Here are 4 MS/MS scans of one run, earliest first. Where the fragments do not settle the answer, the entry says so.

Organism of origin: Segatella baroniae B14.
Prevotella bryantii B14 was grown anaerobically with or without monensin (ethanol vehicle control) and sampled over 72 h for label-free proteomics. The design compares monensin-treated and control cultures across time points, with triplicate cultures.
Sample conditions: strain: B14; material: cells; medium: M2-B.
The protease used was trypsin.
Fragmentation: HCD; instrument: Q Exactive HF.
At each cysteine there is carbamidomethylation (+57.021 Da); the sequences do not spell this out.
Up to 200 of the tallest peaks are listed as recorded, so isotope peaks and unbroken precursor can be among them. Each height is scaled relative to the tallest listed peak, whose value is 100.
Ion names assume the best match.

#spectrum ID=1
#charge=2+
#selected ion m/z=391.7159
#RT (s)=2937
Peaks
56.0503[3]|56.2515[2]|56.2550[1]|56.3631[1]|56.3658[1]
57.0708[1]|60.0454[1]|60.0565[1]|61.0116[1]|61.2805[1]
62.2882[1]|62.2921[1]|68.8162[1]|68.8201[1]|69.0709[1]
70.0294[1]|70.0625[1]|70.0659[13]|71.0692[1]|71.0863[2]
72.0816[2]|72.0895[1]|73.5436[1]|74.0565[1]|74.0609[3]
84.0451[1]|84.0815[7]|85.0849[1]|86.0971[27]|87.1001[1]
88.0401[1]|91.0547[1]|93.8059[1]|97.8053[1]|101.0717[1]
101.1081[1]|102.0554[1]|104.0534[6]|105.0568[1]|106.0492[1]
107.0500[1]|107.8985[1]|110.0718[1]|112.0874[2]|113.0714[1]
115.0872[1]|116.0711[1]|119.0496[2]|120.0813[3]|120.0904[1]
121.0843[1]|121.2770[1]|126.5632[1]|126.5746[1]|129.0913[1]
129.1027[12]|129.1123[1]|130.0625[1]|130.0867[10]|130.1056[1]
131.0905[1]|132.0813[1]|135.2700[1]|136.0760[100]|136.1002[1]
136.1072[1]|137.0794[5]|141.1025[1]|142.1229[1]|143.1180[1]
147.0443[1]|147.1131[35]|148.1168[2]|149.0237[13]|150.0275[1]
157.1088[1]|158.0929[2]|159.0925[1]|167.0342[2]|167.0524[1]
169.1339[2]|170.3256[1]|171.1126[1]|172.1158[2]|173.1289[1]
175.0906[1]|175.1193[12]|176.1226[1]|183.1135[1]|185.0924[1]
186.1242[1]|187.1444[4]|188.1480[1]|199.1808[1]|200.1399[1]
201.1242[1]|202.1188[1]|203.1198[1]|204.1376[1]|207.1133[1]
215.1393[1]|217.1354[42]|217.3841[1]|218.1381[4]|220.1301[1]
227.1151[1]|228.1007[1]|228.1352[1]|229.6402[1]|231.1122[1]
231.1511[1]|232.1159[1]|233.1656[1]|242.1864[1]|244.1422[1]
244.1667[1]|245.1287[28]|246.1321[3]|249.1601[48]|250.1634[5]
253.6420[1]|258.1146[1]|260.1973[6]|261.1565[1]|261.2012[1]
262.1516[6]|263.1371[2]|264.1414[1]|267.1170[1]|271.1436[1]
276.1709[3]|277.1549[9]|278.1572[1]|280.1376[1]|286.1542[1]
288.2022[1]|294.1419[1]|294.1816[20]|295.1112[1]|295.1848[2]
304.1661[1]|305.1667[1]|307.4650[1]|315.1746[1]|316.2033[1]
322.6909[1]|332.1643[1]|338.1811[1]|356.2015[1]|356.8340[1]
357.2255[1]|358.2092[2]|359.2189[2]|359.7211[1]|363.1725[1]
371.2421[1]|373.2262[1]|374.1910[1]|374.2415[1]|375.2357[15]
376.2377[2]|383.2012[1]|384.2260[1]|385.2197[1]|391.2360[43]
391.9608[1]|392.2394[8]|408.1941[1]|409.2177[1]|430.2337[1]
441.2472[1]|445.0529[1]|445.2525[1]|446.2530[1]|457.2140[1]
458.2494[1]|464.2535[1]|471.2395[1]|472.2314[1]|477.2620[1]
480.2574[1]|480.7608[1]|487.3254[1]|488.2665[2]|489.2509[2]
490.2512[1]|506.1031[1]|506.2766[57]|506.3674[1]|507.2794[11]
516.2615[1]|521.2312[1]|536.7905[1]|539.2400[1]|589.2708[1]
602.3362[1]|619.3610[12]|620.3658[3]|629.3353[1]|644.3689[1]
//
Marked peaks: 147.1131 is y1, 204.1376 is y2, 261.1565 is y3, 374.2415 is y4, 487.3254 is y5, 244.1667 is y5^2+, 295.1112 is b2, 408.1941 is b3, 129.1027 is y1-H2O, 130.0867 is y1-NH3, 186.1242 is y2-H2O, 231.1122 is b2-CH4SO, 267.1170 is a2, 359.2189 is prec-CH4SO^2+, 84.0815 is imm. K-NH3, 86.0971 is imm. L/I, 101.1081 is imm. K, 104.0534 is imm. M, 120.0813 is imm. F, 85.0849 is imm. K-NH3 iso1, 87.1001 is imm. L/I iso1, 105.0568 is imm. M iso1, 121.0843 is imm. F iso1, 131.0905 is y1-NH3 iso1, 148.1168 is y1 iso1, 359.7211 is prec-CH4SO^2+ iso1
Suggested sequence: M[+15.9949]FIIGGK via the M+1 peak [toss-up]

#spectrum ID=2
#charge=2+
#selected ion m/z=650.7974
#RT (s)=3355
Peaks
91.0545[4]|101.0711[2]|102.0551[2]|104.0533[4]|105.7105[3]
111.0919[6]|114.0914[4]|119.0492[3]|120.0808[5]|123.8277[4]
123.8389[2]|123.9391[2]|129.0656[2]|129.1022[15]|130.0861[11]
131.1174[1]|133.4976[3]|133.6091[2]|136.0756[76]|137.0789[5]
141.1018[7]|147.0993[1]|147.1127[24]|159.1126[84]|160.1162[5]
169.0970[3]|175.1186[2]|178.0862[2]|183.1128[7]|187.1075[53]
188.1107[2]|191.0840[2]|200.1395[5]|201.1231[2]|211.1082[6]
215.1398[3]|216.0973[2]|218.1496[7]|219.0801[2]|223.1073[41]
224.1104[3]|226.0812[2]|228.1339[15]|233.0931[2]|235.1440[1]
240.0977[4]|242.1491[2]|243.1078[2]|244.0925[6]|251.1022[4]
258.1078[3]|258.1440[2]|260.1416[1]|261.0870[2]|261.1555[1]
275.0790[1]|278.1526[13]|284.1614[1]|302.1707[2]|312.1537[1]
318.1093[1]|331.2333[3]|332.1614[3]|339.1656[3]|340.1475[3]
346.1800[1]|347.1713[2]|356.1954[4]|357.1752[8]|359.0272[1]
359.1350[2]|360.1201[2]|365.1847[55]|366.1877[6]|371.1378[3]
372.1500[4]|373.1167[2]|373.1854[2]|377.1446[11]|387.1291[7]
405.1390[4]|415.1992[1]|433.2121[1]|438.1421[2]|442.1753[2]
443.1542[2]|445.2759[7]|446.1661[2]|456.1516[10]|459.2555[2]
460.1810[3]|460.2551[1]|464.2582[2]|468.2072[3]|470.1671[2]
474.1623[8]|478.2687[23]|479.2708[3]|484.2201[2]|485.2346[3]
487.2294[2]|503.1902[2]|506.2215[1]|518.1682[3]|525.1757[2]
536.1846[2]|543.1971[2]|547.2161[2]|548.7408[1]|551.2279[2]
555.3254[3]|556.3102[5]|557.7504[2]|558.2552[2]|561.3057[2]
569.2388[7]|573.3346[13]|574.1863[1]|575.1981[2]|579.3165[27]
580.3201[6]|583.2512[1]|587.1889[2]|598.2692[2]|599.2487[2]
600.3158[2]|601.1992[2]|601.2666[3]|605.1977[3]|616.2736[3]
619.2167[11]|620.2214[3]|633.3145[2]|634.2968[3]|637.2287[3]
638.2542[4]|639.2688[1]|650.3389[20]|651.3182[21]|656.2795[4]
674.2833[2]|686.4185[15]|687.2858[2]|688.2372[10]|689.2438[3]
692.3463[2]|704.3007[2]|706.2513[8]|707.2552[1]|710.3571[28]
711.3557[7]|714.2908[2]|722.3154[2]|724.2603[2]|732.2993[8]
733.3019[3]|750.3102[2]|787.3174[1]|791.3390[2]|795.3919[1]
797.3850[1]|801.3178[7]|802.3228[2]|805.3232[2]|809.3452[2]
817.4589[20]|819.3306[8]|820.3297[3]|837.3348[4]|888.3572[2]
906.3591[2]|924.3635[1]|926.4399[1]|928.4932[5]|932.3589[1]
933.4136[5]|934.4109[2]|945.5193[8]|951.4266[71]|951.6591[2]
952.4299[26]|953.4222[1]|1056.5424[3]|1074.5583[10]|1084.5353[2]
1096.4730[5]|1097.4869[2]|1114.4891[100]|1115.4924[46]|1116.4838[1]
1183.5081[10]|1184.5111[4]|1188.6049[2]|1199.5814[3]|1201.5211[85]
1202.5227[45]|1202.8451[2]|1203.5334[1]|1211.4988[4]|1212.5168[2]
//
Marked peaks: 147.1127 is y1, 278.1526 is y2, 365.1847 is y3, 478.2687 is y4, 579.3165 is y5, 710.3571 is y6, 797.3850 is y7, 951.4266 is y9, 1114.4891 is y10, 557.7504 is y10^2+, 1201.5211 is y11, 601.2666 is y11^2+, 187.1075 is b2, 129.1022 is y1-H2O, 130.0861 is y1-NH3, 260.1416 is y2-H2O, 347.1713 is y3-H2O, 460.2551 is y4-H2O, 561.3057 is y5-H2O, 692.3463 is y6-H2O, 933.4136 is y9-H2O, 1096.4730 is y10-H2O, 548.7408 is y10-H2O^2+, 1183.5081 is y11-H2O, 169.0970 is b2-H2O, 332.1614 is b3-H2O, 805.3232 is b8-H2O, 159.1126 is a2, 183.1128 is internal IS-H2O, 191.0840 is internal SM-CO, 201.1231 is internal IS, 215.1398 is internal TI, 219.0801 is internal SM, 223.1073 is internal SY-CO, 233.0931 is internal MT, 251.1022 is internal SY, 261.0870 is internal YN[-17.0265], 284.1614 is internal TIS-H2O, 302.1707 is internal TIS, 318.1093 is internal YN[-17.0265]G, 346.1800 is internal MTI, 373.1167 is internal N[-17.0265]GSM, 405.1390 is internal SYN[-17.0265]G, 433.2121 is internal SMTI, 104.0533 is imm. M, 136.0756 is imm. Y, 137.0789 is imm. Y iso1, 160.1162 is a2 iso1, 188.1107 is b2 iso1, 224.1104 is internal SY-CO iso1, 366.1877 is y3 iso1, 479.2708 is y4 iso1, 558.2552 is y10^2+ iso1, 580.3201 is y5 iso1, 711.3557 is y6 iso1, 934.4109 is y9-H2O iso1, 952.4299 is y9 iso1, 1115.4924 is y10 iso1, 1184.5111 is y11-H2O iso1, 1202.5227 is y11 iso1, 1203.5334 is y11 iso2
Suggested sequence: VSYN[-17.0265]GSMTISMK [likely]

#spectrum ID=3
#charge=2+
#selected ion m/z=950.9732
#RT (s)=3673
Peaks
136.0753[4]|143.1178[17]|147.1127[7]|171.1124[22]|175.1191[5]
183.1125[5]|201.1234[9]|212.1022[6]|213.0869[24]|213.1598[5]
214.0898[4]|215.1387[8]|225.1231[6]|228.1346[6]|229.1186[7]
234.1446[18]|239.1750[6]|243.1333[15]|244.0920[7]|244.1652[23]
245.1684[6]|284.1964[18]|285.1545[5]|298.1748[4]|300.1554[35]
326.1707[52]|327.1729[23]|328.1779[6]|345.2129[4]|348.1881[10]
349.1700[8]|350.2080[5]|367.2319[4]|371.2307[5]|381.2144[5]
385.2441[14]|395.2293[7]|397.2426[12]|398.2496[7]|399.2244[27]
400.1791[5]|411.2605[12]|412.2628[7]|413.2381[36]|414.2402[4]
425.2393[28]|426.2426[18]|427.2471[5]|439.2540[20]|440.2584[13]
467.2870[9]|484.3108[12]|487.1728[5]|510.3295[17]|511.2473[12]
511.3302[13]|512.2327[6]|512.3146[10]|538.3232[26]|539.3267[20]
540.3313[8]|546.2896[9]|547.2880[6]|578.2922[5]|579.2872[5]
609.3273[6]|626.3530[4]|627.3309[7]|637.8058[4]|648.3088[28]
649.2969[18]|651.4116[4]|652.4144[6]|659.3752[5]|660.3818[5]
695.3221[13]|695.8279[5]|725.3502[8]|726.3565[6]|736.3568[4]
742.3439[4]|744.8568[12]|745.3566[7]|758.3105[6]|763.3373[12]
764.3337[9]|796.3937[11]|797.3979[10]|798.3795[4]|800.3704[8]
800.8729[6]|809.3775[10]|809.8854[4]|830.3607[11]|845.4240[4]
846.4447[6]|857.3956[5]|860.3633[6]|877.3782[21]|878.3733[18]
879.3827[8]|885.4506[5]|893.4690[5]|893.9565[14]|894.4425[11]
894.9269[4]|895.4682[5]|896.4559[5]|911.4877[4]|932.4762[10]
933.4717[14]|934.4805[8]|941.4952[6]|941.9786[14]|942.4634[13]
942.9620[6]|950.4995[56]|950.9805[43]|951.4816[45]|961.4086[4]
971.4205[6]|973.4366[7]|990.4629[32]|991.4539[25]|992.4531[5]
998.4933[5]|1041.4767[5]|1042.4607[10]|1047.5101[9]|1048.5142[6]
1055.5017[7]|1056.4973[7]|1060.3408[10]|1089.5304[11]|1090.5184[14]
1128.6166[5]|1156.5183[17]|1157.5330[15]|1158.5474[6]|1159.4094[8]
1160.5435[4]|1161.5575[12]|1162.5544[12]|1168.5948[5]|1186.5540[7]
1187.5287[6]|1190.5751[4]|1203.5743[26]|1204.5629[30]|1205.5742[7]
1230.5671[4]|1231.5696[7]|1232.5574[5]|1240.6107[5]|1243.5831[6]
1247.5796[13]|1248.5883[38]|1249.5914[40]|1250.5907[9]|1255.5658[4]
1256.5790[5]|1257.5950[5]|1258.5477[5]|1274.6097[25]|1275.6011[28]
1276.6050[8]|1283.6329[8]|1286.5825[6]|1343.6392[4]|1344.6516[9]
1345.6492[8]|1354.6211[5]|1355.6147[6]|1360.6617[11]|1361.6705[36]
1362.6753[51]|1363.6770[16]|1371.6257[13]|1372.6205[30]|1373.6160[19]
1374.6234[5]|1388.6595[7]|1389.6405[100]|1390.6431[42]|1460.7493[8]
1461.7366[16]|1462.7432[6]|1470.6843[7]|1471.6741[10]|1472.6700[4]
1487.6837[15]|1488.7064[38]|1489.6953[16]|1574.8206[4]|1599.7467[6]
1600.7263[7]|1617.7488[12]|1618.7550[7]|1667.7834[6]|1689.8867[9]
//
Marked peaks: 147.1127 is y1, 234.1446 is y2, 348.1881 is y3, 511.2473 is y4, 648.3088 is y5, 763.3373 is y6, 877.3782 is y7, 990.4629 is y8, 1089.5304 is y9, 1203.5743 is y10, 1274.6097 is y11, 637.8058 is y11^2+, 1389.6405 is y12, 695.3221 is y12^2+, 1488.7064 is y13, 744.8568 is y13^2+, 1617.7488 is y14, 809.3775 is y14^2+, 171.1124 is b2, 284.1964 is b3, 413.2381 is b4, 627.3309 is b6, 911.4877 is b9, 973.4366 is y8-NH3, 1186.5540 is y10-NH3, 1257.5950 is y11-NH3, 1371.6257 is y12-H2O, 1372.6205 is y12-NH3, 1470.6843 is y13-H2O, 1471.6741 is y13-NH3, 1599.7467 is y14-H2O, 1600.7263 is y14-NH3, 800.3704 is y14-H2O^2+, 395.2293 is b4-H2O, 609.3273 is b6-H2O, 893.4690 is b9-H2O, 143.1178 is a2, 385.2441 is a4, 942.4634 is prec-NH3^2+, 201.1234 is internal EV-CO, 213.1598 is internal VL, 215.1387 is internal IE-CO, 225.1231 is internal IE-H2O, 228.1346 is internal LN, 229.1186 is internal EV, 243.1333 is internal IE, 285.1545 is internal ANV, 300.1554 is internal GIE, 399.2244 is internal GIEV, 400.1791 is internal VN[+0.9840]AN, 136.0753 is imm. Y, 414.2402 is b4 iso1, 695.8279 is y12^2+ iso1, 745.3566 is y13^2+ iso1, 764.3337 is y6 iso1, 800.8729 is y14-H2O^2+ iso1, 809.8854 is y14^2+ iso1, 942.9620 is prec-NH3^2+ iso1, 1373.6160 is y12-NH3 iso1, 1374.6234 is y12-NH3 iso2, 1390.6431 is y12 iso1, 1472.6700 is y13-NH3 iso1, 1618.7550 is y14 iso1
Suggested sequence: IGIEVN[+0.9840]ANVLNDHYNSK [very likely]; else IGIEVNAN[+0.9840]VLNDHYNSK [long shot]
Positional isomers that this scan does not fully resolve.
Calculated mass: 1899.9327 Da
Precursor error: -0.4 ppm
Cleavages seen: 15 of 16
Protein's organism: Segatella baroniae

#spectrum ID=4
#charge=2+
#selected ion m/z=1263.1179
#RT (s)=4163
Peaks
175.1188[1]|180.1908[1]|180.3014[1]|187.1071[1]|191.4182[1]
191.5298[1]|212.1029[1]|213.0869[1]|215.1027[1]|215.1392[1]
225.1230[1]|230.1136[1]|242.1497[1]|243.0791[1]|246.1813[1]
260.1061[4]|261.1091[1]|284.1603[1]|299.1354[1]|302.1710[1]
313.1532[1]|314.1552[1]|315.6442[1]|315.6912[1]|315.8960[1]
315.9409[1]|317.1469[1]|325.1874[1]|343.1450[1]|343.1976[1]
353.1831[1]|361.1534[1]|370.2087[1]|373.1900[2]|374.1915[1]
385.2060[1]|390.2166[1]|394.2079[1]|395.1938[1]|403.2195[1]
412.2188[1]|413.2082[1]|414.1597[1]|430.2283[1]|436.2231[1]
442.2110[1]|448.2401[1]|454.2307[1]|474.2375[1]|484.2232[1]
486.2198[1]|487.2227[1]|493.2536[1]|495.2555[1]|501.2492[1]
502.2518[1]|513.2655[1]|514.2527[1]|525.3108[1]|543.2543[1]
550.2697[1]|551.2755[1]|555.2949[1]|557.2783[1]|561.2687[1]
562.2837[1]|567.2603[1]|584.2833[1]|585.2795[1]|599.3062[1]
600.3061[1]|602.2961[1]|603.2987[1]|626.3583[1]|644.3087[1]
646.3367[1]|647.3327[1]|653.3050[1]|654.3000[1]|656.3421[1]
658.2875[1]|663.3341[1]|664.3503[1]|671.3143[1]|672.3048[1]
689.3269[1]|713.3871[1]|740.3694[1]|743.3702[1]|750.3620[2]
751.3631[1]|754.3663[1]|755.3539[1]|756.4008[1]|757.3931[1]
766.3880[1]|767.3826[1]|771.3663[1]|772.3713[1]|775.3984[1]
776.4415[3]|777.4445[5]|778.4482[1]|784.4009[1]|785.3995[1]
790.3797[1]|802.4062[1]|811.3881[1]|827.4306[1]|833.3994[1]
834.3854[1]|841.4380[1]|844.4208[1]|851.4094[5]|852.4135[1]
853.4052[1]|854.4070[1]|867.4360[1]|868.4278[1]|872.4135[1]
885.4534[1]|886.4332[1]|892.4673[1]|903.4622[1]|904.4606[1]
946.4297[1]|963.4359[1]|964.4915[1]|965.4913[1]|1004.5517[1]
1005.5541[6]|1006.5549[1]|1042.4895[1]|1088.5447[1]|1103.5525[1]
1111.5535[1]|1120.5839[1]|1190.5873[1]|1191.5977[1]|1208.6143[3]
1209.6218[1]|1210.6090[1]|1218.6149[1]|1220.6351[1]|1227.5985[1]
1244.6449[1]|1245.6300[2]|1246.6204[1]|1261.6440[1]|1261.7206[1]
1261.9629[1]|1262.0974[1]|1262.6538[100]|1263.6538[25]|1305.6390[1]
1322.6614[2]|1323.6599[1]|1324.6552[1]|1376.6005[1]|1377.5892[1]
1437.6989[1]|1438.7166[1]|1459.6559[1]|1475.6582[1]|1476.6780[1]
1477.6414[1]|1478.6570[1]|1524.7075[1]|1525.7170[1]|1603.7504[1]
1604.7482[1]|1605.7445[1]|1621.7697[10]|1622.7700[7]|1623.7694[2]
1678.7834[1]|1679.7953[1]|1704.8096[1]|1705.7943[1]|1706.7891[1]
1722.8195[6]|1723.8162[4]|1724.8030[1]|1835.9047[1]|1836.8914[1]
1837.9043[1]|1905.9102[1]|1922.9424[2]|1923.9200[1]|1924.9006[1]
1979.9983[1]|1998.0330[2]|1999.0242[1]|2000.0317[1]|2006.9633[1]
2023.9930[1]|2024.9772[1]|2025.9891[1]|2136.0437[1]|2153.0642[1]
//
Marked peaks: 246.1813 is y2, 448.2401 is y4, 562.2837 is y5, 663.3341 is y6, 750.3620 is y7, 851.4094 is y8, 964.4915 is y9, 1111.5535 is y10, 1208.6143 is y11, 1322.6614 is y12, 1437.6989 is y13, 1524.7075 is y14, 1621.7697 is y15, 811.3881 is y15^2+, 1722.8195 is y16, 1835.9047 is y17, 1922.9424 is y18, 2023.9930 is y19, 260.1061 is b2, 373.1900 is b3, 501.2492 is b4, 602.2961 is b5, 689.3269 is b6, 802.4062 is b7, 903.4622 is b8, 343.1976 is y3-H2O, 430.2283 is y4-H2O, 833.3994 is y8-H2O, 834.3854 is y8-NH3, 1191.5977 is y11-NH3, 1305.6390 is y12-NH3, 1603.7504 is y15-H2O, 1604.7482 is y15-NH3, 1704.8096 is y16-H2O, 1705.7943 is y16-NH3, 853.4052 is y16-NH3^2+, 1905.9102 is y18-NH3, 2006.9633 is y19-NH3, 243.0791 is b2-NH3, 484.2232 is b4-NH3, 584.2833 is b5-H2O, 671.3143 is b6-H2O, 672.3048 is b6-NH3, 784.4009 is b7-H2O, 885.4534 is b8-H2O, 886.4332 is b8-NH3, 187.1071 is internal DV-CO, 212.1029 is internal NP, 215.1027 is internal DV, 215.1392 is internal IT, 230.1136 is internal QT, 242.1497 is internal QI, 284.1603 is internal TSI-H2O, 299.1354 is internal QTS-H2O, 302.1710 is internal TSI, 317.1469 is internal QTS, 370.2087 is internal QIQ, 403.2195 is internal TSIT, 414.1597 is internal PSDN, 658.2875 is internal PSDNPF, 261.1091 is b2 iso1, 374.1915 is b3 iso1, 502.2518 is b4 iso1, 603.2987 is b5 iso1, 751.3631 is y7 iso1, 785.3995 is b7-H2O iso1, 852.4135 is y8 iso1, 904.4606 is b8 iso1, 965.4913 is y9 iso1, 1209.6218 is y11 iso1, 1323.6599 is y12 iso1, 1324.6552 is y12 iso2, 1525.7170 is y14 iso1, 1605.7445 is y15-NH3 iso1, 1622.7700 is y15 iso1, 1623.7694 is y15 iso2, 1706.7891 is y16-NH3 iso1, 1723.8162 is y16 iso1
Suggested sequence: MQIQTSITPSDNPFITSTNSDVK via the M+1 peak [near certain]
Calculated mass: 2523.2163 Da
Cleavages seen: 19 of 22
Protein's organism: Segatella baroniae